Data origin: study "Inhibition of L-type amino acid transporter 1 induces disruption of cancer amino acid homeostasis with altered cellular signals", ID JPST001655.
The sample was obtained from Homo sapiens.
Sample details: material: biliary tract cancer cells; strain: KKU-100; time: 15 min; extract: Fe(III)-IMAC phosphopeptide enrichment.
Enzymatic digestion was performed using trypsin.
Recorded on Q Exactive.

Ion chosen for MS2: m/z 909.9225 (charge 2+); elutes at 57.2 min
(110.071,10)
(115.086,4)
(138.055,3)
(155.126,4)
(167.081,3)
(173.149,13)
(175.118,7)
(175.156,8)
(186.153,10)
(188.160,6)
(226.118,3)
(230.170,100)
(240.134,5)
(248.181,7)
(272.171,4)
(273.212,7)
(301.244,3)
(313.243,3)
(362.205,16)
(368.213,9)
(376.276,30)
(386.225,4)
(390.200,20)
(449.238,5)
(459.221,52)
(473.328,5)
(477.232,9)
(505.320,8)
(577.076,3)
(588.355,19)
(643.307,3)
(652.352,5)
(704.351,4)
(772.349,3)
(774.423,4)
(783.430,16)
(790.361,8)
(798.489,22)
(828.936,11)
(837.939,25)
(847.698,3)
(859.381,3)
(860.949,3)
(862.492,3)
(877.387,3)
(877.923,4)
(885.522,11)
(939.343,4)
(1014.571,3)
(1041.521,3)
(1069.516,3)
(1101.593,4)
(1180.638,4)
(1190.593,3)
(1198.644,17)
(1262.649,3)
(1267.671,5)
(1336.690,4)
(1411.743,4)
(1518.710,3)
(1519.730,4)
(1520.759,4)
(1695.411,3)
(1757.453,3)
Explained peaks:
- y_1 +K(tmt), 376.28
- y_2 +E, 505.32
- y_3 +M(ox), 652.35
- y_5 +PL, 862.49
- b_1 +(tmt)-C(cam), 390.20
- b_2 +S, 477.23
- b_5 +PSE, 790.36
- y_3-CH4SO, 588.36
- y_5-CH4SO, 798.49
- b_2-H2O, 459.22
- b_4-H2O, 643.31
- b_5-H2O, 772.35
- b_6-H3PO4, 859.38
- b_6-H2O, 939.34
- b_8-H3PO4, 1069.52
- a_1, 362.21
- a_2, 449.24
- parent-CH4SO^2+, 877.92
- whole tag, 230.17
Suggested sequence: (tmt)-C(cam)SPSES(ph)PLM(ox)EK(tmt) - 0.65 or (tmt)-C(cam)S(ph)PSESPLM(ox)EK(tmt) - 0.30
Source protein: Sodium-dependent phosphate transporter 1 (SLC20A1, Q8WUM9); Species: Homo sapiens; Neutral mass: 1817.830 Da